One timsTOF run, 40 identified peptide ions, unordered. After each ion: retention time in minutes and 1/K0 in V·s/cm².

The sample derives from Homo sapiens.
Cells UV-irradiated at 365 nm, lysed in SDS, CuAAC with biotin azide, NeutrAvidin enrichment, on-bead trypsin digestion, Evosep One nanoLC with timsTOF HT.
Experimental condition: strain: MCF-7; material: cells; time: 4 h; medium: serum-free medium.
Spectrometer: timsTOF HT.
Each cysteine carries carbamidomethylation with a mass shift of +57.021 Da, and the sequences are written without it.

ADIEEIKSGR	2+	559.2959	4.8	0.883
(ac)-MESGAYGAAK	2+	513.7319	6.8	0.869
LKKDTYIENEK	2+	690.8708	3.6	0.959
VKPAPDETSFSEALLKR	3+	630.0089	9.4	0.912
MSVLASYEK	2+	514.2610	8.3	0.857
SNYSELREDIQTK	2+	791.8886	7.5	1.056
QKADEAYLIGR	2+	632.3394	7.3	0.925
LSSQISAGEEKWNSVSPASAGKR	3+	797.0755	8.3	1.010
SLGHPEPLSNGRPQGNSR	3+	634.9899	4.8	0.883
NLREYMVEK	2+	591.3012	7.4	0.918
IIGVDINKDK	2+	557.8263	7.4	0.894
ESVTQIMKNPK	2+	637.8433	7.2	0.950
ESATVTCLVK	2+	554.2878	7.6	0.857
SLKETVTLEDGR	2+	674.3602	7.2	0.943
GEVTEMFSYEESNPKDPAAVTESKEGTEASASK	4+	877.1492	11.0	1.064
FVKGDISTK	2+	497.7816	4.2	0.858
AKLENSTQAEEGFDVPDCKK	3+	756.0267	7.2	0.985
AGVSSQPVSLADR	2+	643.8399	7.3	0.925
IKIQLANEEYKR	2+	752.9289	7.5	1.067
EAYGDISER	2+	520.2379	5.2	0.866
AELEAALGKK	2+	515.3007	6.2	0.861
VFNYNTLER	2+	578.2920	9.3	0.886
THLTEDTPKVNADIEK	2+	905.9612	7.0	1.127
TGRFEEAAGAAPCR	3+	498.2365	5.2	0.855
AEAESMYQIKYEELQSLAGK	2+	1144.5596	14.3	1.240
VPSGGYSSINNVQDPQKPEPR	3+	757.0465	7.0	0.942
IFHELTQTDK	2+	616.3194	6.7	0.917
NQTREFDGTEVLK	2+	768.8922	9.4	1.041
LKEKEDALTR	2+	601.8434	3.4	0.890
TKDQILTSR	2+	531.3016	4.4	0.859
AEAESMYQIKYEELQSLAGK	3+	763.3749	14.3	0.877
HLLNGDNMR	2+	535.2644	5.6	0.867
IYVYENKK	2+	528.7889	4.6	0.861
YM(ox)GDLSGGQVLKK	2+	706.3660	6.6	1.027
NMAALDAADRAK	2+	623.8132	6.2	0.950
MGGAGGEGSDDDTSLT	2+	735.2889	6.5	0.944
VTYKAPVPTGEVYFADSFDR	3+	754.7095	14.9	0.916
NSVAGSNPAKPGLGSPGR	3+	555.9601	5.0	0.863
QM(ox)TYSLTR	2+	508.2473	5.7	0.858
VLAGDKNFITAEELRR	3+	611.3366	9.4	0.885